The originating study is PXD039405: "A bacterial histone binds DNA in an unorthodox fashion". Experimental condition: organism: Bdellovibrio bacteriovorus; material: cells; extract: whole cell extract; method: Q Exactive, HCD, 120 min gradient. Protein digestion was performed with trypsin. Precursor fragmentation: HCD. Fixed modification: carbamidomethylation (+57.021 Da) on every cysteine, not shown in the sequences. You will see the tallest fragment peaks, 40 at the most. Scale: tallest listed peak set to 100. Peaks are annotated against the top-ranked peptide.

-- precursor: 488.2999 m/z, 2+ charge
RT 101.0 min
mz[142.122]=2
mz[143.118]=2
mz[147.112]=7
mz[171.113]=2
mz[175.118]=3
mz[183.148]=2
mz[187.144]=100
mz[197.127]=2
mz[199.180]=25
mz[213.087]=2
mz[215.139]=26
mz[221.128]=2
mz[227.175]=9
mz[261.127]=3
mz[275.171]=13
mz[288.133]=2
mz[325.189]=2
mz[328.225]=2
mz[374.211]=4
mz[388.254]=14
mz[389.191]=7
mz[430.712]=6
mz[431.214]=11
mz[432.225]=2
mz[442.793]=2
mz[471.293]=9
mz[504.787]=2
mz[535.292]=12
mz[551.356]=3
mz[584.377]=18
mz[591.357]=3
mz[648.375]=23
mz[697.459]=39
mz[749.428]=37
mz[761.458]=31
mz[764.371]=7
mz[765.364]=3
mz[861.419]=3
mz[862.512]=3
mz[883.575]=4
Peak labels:
y1 +K	147.112
y3 +GA	275.171
y4 +L	388.254
y5 +M[Oxidation]	535.292
y6 +L	648.375
y7 +L	761.458
b2 +TL	215.139
b3 +L	328.225
y5-CH4SO	471.293
y6-CH4SO	584.377
y7-CH4SO	697.459
b2-H2O	197.127
a2	187.144
internal-LG-CO	143.118
internal-LG	171.113
internal-LL-CO	199.180
internal-LL	227.175
internal-LM[Oxidation]	261.127
internal-LLM[Oxidation]	374.211
Assignment: TLLLM[Oxidation]LGAK
ID confidence: confident
PTMs: oxidation on M5
Elemental formula: C44H82N10O12S
Calculated mass: 974.5834 Da
Precursor mass error: +1.9 ppm
Share of listed intensity explained: 76%
Bond coverage: 6 of 8
Protein: cysteine synthase (B9G79_10430, A0A1Z3N940)
Protein positions: 104-112
Species: Bdellovibrio bacteriovorus
Measured neutral mass: 974.585 Da
Order not fixed by the main ion series: T1-L2, G7-A8